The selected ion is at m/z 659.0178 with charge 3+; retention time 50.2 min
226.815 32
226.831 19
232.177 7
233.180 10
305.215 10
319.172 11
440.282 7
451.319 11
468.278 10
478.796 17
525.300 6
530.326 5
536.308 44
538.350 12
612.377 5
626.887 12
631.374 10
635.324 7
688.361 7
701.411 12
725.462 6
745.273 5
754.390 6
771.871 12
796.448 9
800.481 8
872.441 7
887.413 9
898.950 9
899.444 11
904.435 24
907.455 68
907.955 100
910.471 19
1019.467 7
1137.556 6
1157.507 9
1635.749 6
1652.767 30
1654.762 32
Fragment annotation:
- cleaved tag, 305.215
- a(1), 440.282
- y(1), 451.319
- b(1), 468.278
- y(5)++, 478.796
- b(2), 525.300
- y(6)++, 536.308
- y(2), 538.350
- b(3), 688.361
- y(3), 701.411
- y(10)++, 754.390
- y(4), 800.481
- b(5), 904.435
- b(6), 1019.467
Call: [+304.2071]-YGYTDDRVYSK[+304.2071] (prob. 99%)
Mods: a TMTpro tag on the N-terminus and a TMTpro tag on K11 | Chemical formula: C77[13C]14H137N17[15N]4O27 | Theoretical neutral mass: 1974.0344 Da | Mass error: -1.4 ppm | Share of listed intensity explained: 28% | Neutral mass: 1974.032 Da | Termini: one end was not made by the enzyme

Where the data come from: Enzyme used for proteolysis: trypsin. Run on Orbitrap Fusion Lumos.